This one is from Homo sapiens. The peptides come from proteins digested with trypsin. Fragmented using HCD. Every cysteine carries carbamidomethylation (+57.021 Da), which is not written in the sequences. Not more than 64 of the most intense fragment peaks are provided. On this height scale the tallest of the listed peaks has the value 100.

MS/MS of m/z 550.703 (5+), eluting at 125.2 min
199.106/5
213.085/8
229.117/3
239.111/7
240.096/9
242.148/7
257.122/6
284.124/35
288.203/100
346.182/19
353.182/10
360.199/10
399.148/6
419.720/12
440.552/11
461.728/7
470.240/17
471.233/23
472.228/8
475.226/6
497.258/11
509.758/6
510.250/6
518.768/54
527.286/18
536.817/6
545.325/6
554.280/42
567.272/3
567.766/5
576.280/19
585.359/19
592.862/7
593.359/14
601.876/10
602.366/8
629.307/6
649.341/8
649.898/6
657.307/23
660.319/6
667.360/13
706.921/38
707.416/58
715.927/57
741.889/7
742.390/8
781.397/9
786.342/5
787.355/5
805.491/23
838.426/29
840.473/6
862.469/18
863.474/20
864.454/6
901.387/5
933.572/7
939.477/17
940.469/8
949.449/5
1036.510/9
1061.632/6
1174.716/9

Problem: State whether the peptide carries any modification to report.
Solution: No reportable modification.

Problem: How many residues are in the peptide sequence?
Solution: Peptide length = 25 residues.

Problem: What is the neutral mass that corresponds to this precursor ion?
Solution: Result 2748.479 Da; calc: (m/z − 1.00728) × 5.

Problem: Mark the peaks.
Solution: {"360.20": "y3", "497.26": "y4", "554.28": "y5", "667.36": "y6", "781.40": "y7", "838.43": "y8", "419.72": "y8^2", "939.48": "y9", "470.24": "y9^2", "1036.51": "y10", "518.77": "y10^2", "346.18": "y10^3", "576.28": "y11^2", "660.32": "y13^2", "440.55": "y13^3", "257.12": "b2", "545.33": "b9^2", "601.88": "b10^2", "715.93": "b12^2", "461.73": "y9-NH3^2", "509.76": "y10-H2O^2", "510.25": "y10-NH3^2", "567.27": "y11-H2O^2", "567.77": "y11-NH3^2", "239.11": "b2-H2O", "240.10": "b2-NH3", "353.18": "b3-NH3", "536.82": "b9-NH3^2", "592.86": "b10-H2O^2", "593.36": "b10-NH3^2", "649.90": "b11-NH3^2", "706.92": "b12-H2O^2", "707.42": "b12-NH3^2", "199.11": "int PT", "213.09": "int DP", "229.12": "int LD", "242.15": "int QL", "284.12": "int DPA", "399.15": "int DPAD"}

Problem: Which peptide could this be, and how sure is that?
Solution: QQLQKPRPIILDPADPTGNLGHNAR 99%

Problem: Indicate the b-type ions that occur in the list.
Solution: b2, b9, b10 and b12.

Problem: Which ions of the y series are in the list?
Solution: y3, y4, y5, y6, y7, y8, y9, y10, y11 and y13.